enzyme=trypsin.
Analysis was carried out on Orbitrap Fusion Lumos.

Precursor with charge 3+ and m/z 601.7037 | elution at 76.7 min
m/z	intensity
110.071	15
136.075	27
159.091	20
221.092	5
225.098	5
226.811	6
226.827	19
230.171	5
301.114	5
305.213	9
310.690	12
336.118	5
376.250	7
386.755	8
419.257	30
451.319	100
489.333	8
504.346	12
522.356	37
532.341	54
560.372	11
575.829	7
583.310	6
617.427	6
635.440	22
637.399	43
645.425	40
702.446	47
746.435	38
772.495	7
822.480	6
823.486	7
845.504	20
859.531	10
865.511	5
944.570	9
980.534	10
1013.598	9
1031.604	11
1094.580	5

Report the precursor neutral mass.
Mass (neutral) 1802.089 Da, computed as (m/z − 1.00728) × 3.

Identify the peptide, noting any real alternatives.
(+304.21)-ALAAN(+0.98)VVSHLAK(+304.21), probability 0.98

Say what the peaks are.
110.07 is Imm-H, 225.10 is internal SH, 305.21 is tag ion, 376.25 is b1, 386.76 is y4²⁺, 451.32 is y1, 489.33 is b2, 504.35 is y2-H2O, 522.36 is y2, 560.37 is b3, 575.83 is b9-H2O²⁺, 617.43 is y3-H2O, 635.44 is y3, 746.44 is b5, 772.50 is y4, 845.50 is b6, 859.53 is y5, 944.57 is b7, 1013.60 is b8-H2O, 1031.60 is b8

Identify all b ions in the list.
b1, b2, b3, b5, b6, b7 and b8.